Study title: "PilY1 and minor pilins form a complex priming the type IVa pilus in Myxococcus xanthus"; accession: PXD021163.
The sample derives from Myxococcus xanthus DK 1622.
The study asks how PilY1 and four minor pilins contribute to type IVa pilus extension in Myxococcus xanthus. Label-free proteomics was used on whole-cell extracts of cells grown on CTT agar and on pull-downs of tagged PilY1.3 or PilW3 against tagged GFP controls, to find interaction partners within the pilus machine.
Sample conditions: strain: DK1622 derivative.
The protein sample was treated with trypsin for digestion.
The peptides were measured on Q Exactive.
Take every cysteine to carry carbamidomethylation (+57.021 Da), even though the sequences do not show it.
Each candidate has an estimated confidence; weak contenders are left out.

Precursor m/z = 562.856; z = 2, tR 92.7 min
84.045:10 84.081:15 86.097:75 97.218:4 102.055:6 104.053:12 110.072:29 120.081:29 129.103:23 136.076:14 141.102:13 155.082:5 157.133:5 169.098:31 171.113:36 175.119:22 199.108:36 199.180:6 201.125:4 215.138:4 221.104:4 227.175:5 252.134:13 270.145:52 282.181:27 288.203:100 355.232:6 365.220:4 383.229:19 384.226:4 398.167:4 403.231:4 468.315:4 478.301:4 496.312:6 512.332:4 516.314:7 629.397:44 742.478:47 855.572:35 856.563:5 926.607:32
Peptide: TPALILLDLR
Certainty: secure
Other possibilities: -
Share of listed intensity explained: 78%
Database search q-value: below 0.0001
Protein match: Response regulator (MXAN_7024, Q1CWT6)
Precursor neutral mass: 1123.697 Da
Order taken from the database: none
Marked peaks: y(1) = 175.119; y(2) = 288.203; y(3) = 403.231; y(4) = 516.314; y(5) = 629.397; y(6) = 742.478; y(7) = 855.572; y(8) = 926.607; y(9)^2+ = 512.332; b(2) = 199.108; b(3) = 270.145; b(4) = 383.229; b(5) = 496.312; b(3)-18 = 252.134; b(4)-18 = 365.220; b(5)-18 = 478.301; a(2) = 171.113; a(4) = 355.232; a(5) = 468.315; int(PA-28) = 141.102; int(PA) = 169.098; int(LI-28) = 199.180; int(LI) = 227.175; int(PAL) = 282.181; Imm-L/I = 86.097